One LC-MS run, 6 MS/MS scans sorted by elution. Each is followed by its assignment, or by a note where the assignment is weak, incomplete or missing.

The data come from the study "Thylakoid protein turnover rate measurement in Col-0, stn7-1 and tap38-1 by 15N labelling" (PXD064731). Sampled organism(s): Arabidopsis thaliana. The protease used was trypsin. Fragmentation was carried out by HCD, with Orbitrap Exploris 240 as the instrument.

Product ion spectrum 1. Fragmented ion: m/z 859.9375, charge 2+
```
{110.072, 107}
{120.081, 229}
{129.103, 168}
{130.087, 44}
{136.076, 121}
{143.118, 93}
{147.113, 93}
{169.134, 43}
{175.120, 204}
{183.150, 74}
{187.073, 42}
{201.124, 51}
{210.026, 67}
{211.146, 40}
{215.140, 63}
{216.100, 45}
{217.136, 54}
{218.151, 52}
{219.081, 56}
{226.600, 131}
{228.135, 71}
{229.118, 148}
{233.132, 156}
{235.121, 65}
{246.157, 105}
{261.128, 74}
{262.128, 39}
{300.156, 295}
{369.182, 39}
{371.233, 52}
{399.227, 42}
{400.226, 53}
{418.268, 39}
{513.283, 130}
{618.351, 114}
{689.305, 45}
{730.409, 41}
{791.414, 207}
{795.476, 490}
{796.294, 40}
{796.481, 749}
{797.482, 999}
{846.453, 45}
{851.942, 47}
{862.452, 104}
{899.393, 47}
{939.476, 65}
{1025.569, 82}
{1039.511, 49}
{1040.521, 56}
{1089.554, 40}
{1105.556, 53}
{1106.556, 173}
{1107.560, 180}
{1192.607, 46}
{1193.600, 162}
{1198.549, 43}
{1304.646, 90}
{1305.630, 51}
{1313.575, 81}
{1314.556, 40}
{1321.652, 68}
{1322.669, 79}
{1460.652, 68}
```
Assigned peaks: 147.113: y1 +K, 218.151: y2 +A, 418.268: y4 +SI, 618.351: y6 +AE, 1105.556: y10, 1192.607: y11 +S, 229.118: b2 +LN(deam), 300.156: b3 +A, 399.227: b4 +V, 129.103: y1-H2O, 130.087: y1-NH3, 201.124: a2, 371.233: a4, 120.081: F immonium
Rank 1: LN(deam)AVQSPFQDAESIAK
ID confidence: high
Not ruled out: none
Formula: C75H119N19O27 | Error: +4.7 ppm | Matched intensity: 19% | Residues whose order the peaks leave open: L1-N2, P7-D10, A11-E12, S13-I14

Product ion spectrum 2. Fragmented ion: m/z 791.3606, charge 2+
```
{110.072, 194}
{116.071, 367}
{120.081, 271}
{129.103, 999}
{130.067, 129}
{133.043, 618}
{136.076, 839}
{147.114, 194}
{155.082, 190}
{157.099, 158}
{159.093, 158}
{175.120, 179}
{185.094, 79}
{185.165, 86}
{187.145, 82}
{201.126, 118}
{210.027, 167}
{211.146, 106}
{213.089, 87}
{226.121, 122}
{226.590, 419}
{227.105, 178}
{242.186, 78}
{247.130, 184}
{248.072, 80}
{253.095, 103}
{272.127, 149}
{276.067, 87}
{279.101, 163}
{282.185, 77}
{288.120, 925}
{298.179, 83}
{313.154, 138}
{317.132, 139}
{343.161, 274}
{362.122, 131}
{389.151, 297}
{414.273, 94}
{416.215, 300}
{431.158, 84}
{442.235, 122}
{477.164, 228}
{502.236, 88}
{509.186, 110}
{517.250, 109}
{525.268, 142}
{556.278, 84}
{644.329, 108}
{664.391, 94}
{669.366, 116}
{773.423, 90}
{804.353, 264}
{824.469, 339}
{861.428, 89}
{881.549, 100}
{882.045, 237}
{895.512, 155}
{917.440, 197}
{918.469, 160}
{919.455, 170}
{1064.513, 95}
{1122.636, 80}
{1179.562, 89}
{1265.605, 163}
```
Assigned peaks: 288.120: y3 +PGD, 416.215: y4 +K, 644.329: y6 +DL, 804.353: y7 +C(cam), 917.440: y8 +L, 1064.513: y9 +F, 1265.605: y11 +SN, 157.099: b2 +GV, 317.132: b3 +C(cam), 129.103: a2, 389.151: internal-LC(cam)D, 502.236: internal-LC(cam)DL, 509.186: internal-C(cam)SNF, 517.250: internal-C(cam)DLK, 120.081: F immonium, 133.043: C(cam) immonium
Rank 1: GVC(cam)SNFLC(cam)DLKPGD
ID confidence: high
Not ruled out: none
Formula: C66H104N18O23S2 | Error: +6.5 ppm | Matched intensity: 39% | Specificity: one end was not made by the enzyme | Residues whose order the peaks leave open: G1-V2, S4-N5, D9-L10, P12-D14

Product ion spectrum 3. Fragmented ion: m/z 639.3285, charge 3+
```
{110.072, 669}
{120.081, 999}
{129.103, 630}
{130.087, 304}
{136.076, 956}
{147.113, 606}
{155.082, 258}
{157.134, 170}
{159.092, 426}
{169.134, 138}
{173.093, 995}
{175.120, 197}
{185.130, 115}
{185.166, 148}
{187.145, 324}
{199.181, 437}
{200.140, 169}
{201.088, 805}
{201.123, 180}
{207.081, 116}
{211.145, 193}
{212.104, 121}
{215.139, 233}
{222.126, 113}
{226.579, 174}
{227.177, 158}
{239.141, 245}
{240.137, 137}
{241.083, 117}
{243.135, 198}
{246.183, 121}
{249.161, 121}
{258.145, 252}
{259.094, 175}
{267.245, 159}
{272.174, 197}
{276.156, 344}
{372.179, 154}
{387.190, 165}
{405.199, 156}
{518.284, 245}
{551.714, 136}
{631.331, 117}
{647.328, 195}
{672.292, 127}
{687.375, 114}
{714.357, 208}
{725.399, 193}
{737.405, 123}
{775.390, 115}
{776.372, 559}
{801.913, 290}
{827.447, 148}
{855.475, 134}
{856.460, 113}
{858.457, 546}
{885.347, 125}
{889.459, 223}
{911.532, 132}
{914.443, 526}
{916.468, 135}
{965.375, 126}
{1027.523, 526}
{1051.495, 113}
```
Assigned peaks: 147.113: y1 +K, 276.156: y2 +Q(deam), 405.199: y3 +E, 518.284: y4 +I, 647.328: y5 +E, 776.372: y6 +E, 889.459: y7 +I, 801.913: y12^2, 858.457: y13^2 +L, 201.088: b2 +AE, 914.443: b7, 1027.523: b8 +L, 129.103: y1-H2O, 130.087: y1-NH3, 258.145: y2-H2O, 387.190: y3-H2O, 173.093: a2, 372.179: internal-EEL, 159.092: W immonium
Rank 1: AELWREELIEEIEQ(deam)K
ID confidence: high
Not ruled out: none
Formula: C85H134N20O30 | Error: +3.2 ppm | Matched intensity: 46% | Residues whose order the peaks leave open: A1-E2, W4-E7

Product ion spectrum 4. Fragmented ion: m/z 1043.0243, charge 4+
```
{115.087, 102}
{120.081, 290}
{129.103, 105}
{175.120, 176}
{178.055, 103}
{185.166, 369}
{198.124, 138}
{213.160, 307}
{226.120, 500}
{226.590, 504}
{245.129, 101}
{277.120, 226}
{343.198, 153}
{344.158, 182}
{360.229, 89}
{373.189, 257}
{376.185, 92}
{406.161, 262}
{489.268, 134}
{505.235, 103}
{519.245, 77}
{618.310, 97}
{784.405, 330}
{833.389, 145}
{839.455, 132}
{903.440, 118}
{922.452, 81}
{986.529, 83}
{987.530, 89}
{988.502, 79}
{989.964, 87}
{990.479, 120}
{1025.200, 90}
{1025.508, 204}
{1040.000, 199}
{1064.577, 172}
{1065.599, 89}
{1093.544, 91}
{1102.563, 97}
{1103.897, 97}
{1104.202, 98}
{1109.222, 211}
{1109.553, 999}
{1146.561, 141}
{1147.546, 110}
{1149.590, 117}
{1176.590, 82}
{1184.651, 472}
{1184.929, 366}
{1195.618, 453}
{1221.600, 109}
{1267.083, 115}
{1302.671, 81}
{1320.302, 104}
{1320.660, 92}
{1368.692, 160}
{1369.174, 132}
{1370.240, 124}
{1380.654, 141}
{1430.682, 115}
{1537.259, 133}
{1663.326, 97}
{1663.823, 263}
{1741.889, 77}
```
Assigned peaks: 175.120: y1 +R, 519.245: y4 +NTE, 989.964: y17^2, 1147.546: y20^2 +TDV, 1380.654: y24^2, 1537.259: y27^2 +TIV, 1663.823: y30^2 +PGV, 1109.553: y30^3, 213.160: b2 +IV, 360.229: b3 +F, 489.268: b4 +E, 618.310: b5 +E, 922.452: b8-H2O, 185.166: a2, 344.158: internal-GNAT, 406.161: internal-FEE, 505.235: internal-VFEE, 120.081: F immonium
Rank 1: IVFEEPQPGVTIVN(deam)LTHTDVPEEDRYGNATVVENTER
ID confidence: very low
Not ruled out: IVFEEPQPGVTIVNLTHTDVPEEDRYGN(deam)ATVVENTER (very low); IVFEEPQPGVTIVNLTHTDVPEEDRYGNATVVENTER isolated at M+1 (very low)

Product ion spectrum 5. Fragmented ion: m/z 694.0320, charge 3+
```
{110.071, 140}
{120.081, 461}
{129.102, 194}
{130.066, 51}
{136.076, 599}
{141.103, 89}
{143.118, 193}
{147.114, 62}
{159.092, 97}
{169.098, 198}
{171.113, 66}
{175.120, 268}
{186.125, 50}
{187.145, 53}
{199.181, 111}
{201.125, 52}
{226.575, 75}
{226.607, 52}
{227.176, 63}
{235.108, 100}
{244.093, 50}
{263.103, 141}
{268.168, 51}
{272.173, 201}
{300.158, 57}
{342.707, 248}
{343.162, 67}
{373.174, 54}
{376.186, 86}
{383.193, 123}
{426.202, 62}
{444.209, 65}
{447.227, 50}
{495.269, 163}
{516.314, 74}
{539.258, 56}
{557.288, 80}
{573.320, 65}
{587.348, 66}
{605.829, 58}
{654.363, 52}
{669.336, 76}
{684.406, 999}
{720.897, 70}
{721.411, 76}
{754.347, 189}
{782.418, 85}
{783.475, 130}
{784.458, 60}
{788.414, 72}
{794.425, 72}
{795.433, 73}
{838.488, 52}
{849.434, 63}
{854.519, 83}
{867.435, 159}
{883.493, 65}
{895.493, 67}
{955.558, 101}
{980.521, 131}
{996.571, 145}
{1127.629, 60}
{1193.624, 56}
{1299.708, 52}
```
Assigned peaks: 175.120: y1 +R, 343.162: b3 +NLD, 444.209: b8^2, 867.435: b15^2, 120.081: F immonium
Rank 1: NLDNKTNSIPRSVFFGNR isolated at M+1
ID confidence: very low
Not ruled out: NETVTPLEFVDKFDIRR isolated at M+1 (very low)
More than one peptide fits the precursor and some of the fragments.

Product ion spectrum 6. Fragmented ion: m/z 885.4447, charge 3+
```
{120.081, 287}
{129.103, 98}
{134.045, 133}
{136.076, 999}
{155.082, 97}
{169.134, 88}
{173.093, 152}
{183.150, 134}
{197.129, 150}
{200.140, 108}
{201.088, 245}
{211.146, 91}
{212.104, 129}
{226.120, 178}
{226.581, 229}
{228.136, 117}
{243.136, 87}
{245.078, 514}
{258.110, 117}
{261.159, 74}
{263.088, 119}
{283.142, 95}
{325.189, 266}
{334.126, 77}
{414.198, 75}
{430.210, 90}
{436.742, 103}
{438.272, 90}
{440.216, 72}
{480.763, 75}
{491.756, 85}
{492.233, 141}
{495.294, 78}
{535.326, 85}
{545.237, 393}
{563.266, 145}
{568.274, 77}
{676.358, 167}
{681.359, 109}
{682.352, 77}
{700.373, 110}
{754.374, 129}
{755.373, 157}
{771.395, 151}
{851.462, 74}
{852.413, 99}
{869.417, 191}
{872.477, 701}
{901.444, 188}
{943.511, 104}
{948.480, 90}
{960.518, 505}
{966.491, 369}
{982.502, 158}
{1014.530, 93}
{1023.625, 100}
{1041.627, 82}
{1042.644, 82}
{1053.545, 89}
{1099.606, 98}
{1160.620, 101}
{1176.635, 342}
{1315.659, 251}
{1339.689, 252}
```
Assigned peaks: 134.045: y1 +D, 263.088: y2 +E, 334.126: y3 +A, 771.395: y7, 228.136: b3 +IGG, 495.294: b6 +GPL, 681.359: b8 +GE, 851.462: b10 +GL, 966.491: b11 +D, 1176.635: b13 +PL, 1339.689: b14 +Y, 245.078: y2-H2O, 948.480: b11-H2O, 200.140: a3, 212.104: internal-GGP, 283.142: internal-PGGA, 325.189: internal-PLN, 430.210: internal-PGGAF, 438.272: internal-PLNL, 440.216: internal-DPLN, 545.237: internal-PGGAFD, 120.081: F immonium, 136.076: Y immonium
Rank 1: IGGGPLGEGLDPLYPGGAFDPLNLAED
ID confidence: fairly high
Not ruled out: none
Formula: C120H180N28O40 | Error: +7.9 ppm | Matched intensity: 45% | Specificity: one end was not made by the enzyme | Residues whose order the peaks leave open: I1-G3, G4-L6, G7-E8, G9-L10, P12-L13, P15-D20, P21-L24